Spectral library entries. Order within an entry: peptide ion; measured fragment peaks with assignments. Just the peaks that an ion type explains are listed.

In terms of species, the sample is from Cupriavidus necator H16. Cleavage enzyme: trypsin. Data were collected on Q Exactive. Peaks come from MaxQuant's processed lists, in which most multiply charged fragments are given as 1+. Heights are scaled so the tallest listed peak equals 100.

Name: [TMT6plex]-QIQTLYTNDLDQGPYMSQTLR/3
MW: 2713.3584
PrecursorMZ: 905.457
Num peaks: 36
101.072 9 imm Q
136.077 79 imm Y
155.082 14 int GP
175.120 34 y1
216.099 13 int TN
230.078 12 int ND
230.172 58 cleaved tag
233.130 17 int PY-28
261.125 11 int PY
265.117 14 int YT
288.205 9 y2
331.127 25 int TND
358.231 38 b1
389.253 12 y3
471.315 34 b2
494.190 12 int YTND
517.311 11 y4
599.373 51 b3
604.343 42 y5
672.427 9 a4
682.411 41 b4-18
700.421 96 b4
735.384 31 y6
785.509 15 a5
795.493 20 b5-18
813.505 100 b5
898.446 15 y7
976.569 45 b6
995.501 72 y8
1052.522 86 y9
1077.618 18 b7
1163.555 26 y10-17
1180.580 34 y10
1295.608 31 y11
1306.688 30 b9
1408.690 9 y12
ID confidence: very strong

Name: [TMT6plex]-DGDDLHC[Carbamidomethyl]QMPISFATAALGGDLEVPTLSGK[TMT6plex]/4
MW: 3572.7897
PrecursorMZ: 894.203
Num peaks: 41
101.072 7 imm Q
102.056 10 imm E
104.054 6 imm M
110.072 18 imm H
120.082 34 imm F
157.135 6 int AL-28
171.114 9 int LG
173.130 5 int IS-28
181.099 7 int PT-18
185.130 6 int AL
199.109 10 int PT
201.125 8 int IS
215.141 10 int TL
228.136 7 int LGG
230.079 6 int GGD
230.172 45 cleaved tag
235.110 6 int SF
242.152 5 int ALG
243.136 8 int LE
343.164 9 int LGGD
376.278 24 y1
416.263 7 y6^2
433.300 23 y2
520.332 31 y3
632.279 11 b4
633.420 11 y4
734.461 6 y5
831.518 100 y6
882.417 7 b6
930.582 8 y7
1170.510 29 b8
1301.540 21 b9
1511.689 38 b11
1580.714 42 b12-18
1598.716 19 b12
1727.770 19 b13-18
1745.788 13 b13
1816.818 17 b14
1899.859 38 b15-18
1970.900 32 b16-18
2059.942 10 b17
ID confidence: very strong

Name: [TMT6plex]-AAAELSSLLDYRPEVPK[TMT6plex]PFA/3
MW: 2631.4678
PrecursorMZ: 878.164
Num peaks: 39
102.056 3 imm E
120.082 20 imm F
136.077 24 imm Y
199.109 4 int PE-28
217.135 5 int PF-28
227.104 5 int PE
230.172 50 cleaved tag
245.130 4 int PF
273.214 7 a1
301.209 13 b1
320.174 4 int YR
326.173 4 int PEV
334.178 4 y3
344.252 4 a2
372.247 10 b2
443.284 6 b3
455.321 4 int PK[TMT6plex]
544.331 3 a4
572.327 17 b4
685.411 10 b5
754.432 4 b6-18
772.442 7 b6
780.488 4 int PEVPK[TMT6plex]
788.490 14 y5
800.443 8 b13-17^2
841.463 6 b7-18
859.478 8 b7
887.558 3 y6
954.544 4 b8-18
972.557 6 b8
1113.655 10 y8
1200.671 22 b10
1432.821 70 y10
1519.841 5 b12
1745.932 6 b14
2299.317 12 b17
2332.276 4 y19
2543.417 9 b19
2632.486 100 prec
ID confidence: very strong

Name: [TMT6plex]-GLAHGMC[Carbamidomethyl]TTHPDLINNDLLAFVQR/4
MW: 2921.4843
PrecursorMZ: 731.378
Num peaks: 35
110.072 45 imm H
120.082 13 imm F
175.120 26 y1
213.088 13 int PD
228.136 5 int IN
230.171 20 cleaved tag
286.153 9 y2-17
326.173 11 int PDL
400.278 7 b2
402.248 7 y3
471.315 23 b3
549.316 19 y4
580.381 6 a4
608.375 23 b4
620.353 45 y5
665.397 28 b5
733.437 37 y6
796.438 8 b6
846.522 13 y7
956.470 7 b7
961.549 6 y8
1075.593 5 y9
1140.553 14 b9-18
1158.564 7 b9
1189.636 8 y10
1267.627 22 a10
1277.609 9 b10-18
1295.622 24 b10
1507.703 100 b12
1592.792 24 a13
1620.787 34 b13
1733.869 17 b14
1847.916 13 b15
2059.955 13 b17-17
2076.982 29 b17
ID confidence: very strong

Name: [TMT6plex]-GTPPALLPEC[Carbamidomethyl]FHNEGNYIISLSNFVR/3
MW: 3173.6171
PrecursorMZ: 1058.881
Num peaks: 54
110.072 61 imm H
120.082 11 imm F
136.077 5 imm Y
169.098 5 int PA
175.120 21 y1
199.109 8 int TP
227.104 19 int PE
230.172 17 cleaved tag
252.111 11 int HN
266.151 9 int PPA
282.182 7 int PAL
285.137 7 int FH
287.193 15 b1
360.247 22 a2
379.237 17 int PPAL
387.136 22 int PEC[Carbamidomethyl]
388.242 56 b2
492.321 16 int PPALL
534.203 7 int PEC[Carbamidomethyl]F
535.301 5 y4
582.349 5 b4
622.334 12 y5
625.391 10 a5
653.385 56 b5
671.264 6 int PEC[Carbamidomethyl]FH
735.417 8 y6
738.474 16 a6
766.469 92 b6
785.304 7 int PEC[Carbamidomethyl]FHN
822.451 29 y7
851.558 8 a7
879.554 100 b7
935.535 26 y8
1048.620 21 y9
1105.651 7 b9
1211.685 13 y10
1265.683 7 b10
1325.729 6 y11
1382.747 35 y12
1412.748 9 b11
1511.791 17 y13
1549.811 8 b12
1608.803 8 y14-17
1625.832 31 y14
1663.853 11 b13
1762.893 18 y15
1792.893 10 b14
1963.956 12 b16
2099.027 6 a17
2127.025 9 b17
2279.058 6 y19-17
2296.086 17 y19
2787.395 7 y24
3174.630 14 prec
ID confidence: very strong

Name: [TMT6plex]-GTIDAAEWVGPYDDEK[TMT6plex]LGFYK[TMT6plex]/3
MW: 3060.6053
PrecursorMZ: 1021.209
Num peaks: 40
102.056 2 imm E
136.077 5 imm Y
159.093 15 imm W
230.172 37 cleaved tag
287.193 5 b1
360.246 3 a2
376.278 11 y1
388.241 9 b2
473.330 7 a3
501.325 5 b3
539.341 8 y2
616.353 36 b4
686.408 2 y3
687.388 13 b5
743.431 13 y4
758.426 15 b6
856.517 8 y5
859.472 4 y10-18^2
887.469 34 b7
1045.554 6 a8
1073.548 15 b8
1172.616 12 b9
1188.116 2 y16^2
1213.775 12 y6
1229.640 5 b10
1324.807 2 y7-18
1342.817 23 y7
1457.845 20 y8
1572.869 4 y9
1604.781 3 b13
1832.987 13 y11
1890.008 31 y12
1989.077 9 y13
2175.159 8 y14
2206.112 5 b16
2304.192 3 y15
2319.192 4 b17
2446.273 7 y17
2523.282 2 b19
3061.621 100 prec
ID confidence: very strong